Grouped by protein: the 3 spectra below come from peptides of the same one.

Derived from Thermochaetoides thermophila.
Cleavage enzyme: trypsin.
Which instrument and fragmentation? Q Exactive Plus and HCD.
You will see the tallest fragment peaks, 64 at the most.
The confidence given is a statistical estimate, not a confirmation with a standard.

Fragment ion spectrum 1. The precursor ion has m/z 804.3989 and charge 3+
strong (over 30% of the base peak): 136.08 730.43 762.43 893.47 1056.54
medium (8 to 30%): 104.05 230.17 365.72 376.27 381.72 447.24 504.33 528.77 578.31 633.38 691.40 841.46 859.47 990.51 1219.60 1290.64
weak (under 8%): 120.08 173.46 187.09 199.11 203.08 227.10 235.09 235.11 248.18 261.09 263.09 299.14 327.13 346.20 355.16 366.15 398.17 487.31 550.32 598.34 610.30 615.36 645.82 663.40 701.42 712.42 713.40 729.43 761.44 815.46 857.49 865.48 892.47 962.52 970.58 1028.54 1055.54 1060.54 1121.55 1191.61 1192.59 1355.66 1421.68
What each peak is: y1 (376.27); y2 (504.33); y3 (633.38); y4 (730.43); y4++ (365.72); y5 (859.47); y6 (990.51); y7 (1121.55); y8 (1192.59); y9 (1355.66); b3 (578.31); b4 (691.40); b5 (762.43); b6 (893.47); b7 (1056.54); b8 (1219.60); b9 (1290.64); b10 (1421.68); y2-NH3 (487.31); y3-H2O (615.36); y4-H2O (712.42); y4-NH3 (713.40); y5-H2O (841.46); a3 (550.32); a4 (663.40); a6 (865.48); a7 (1028.54); a8 (1191.61); int(EP-CO) (199.11); int(AM) (203.08); int(EP) (227.10); int(MM-CO) (235.09); int(YA) (235.11); int(ME) (261.09); int(MM) (263.09); int(YY-CO) (299.14); int(YY) (327.13); int(PEQ) (355.16); int(AMY) (366.15); int(YYA) (398.17); imm M (104.05); imm F (120.08); imm Y (136.08); tag ion (230.17)
Plausible peptides: {"(+229.16)-SNFIAMYYAMMEPEQK(+229.16)": "confident, 99%"}

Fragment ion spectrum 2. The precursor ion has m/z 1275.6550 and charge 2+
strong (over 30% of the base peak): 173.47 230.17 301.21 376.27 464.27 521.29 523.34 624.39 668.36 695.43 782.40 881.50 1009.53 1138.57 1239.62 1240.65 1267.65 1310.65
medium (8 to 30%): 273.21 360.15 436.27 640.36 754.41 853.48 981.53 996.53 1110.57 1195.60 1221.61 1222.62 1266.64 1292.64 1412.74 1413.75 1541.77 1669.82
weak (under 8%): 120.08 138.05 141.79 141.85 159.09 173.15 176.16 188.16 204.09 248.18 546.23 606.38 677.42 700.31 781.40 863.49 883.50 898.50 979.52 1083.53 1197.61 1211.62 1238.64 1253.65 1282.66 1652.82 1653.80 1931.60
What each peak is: y1 (376.27); y2 (523.34); y3 (624.39); y4 (695.43); y5 (881.50); y6 (996.53); y8 (1240.65); y10 (1412.74); y11 (1541.77); b1 (301.21); b2 (464.27); b3 (521.29); b4 (668.36); b5 (782.40); b7 (1009.53); b8 (1138.57); b9 (1239.62); b10 (1310.65); y3-H2O (606.38); y4-H2O (677.42); y5-H2O (863.49); y12-NH3 (1652.82); b9-H2O (1221.61); b10-H2O (1292.64); a1 (273.21); a2 (436.27); a4 (640.36); a5 (754.41); a7 (981.53); a8 (1110.57); a9 (1211.62); a10 (1282.66); p-H2O++ (1266.64); int(PFD) (360.15); int(PFDW) (546.23); imm F (120.08); imm W (159.09); tag ion (230.17); y10 iso1 (1413.75)
Plausible peptides: {"(+229.16)-AYGFNVQETAPFDWATFK(+229.16)": "confident, 99%"}

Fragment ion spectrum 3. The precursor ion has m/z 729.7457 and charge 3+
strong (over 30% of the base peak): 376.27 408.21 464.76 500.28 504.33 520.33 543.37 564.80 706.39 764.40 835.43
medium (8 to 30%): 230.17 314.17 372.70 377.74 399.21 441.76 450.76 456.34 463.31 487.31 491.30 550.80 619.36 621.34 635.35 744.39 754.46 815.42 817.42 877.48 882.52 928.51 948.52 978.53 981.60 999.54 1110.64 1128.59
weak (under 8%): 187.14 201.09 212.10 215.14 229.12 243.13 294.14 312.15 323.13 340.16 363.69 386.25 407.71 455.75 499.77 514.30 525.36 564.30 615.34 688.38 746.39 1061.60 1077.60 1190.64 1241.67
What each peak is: y1 (376.27); y2 (463.31); y3 (520.33); y4 (635.35); y5 (764.40); y6 (877.48); y7 (978.53); y8 (1077.60); b2 (456.34); b3 (543.37); b5 (754.46); b6 (882.52); b7 (981.60); b8 (1110.64); y5-H2O (746.39); b3-H2O (525.36); int(PNQ) (340.16); tag ion (230.17)
Plausible peptides: {"(+229.16)-LISPNQVEVTLEDGSK(+229.16)": "confident, 99%"}

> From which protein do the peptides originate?
Glutathione reductase (CTHT_0001910, G0RZ70, Chaetomium thermophilum).

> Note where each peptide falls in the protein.
AYGFNVQETAPFDWATFK (72-89), LISPNQVEVTLEDGSK (121-136), SNFIAMYYAMMEPEQK (390-405).

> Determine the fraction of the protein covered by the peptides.
Coverage 11% (50/469 residues).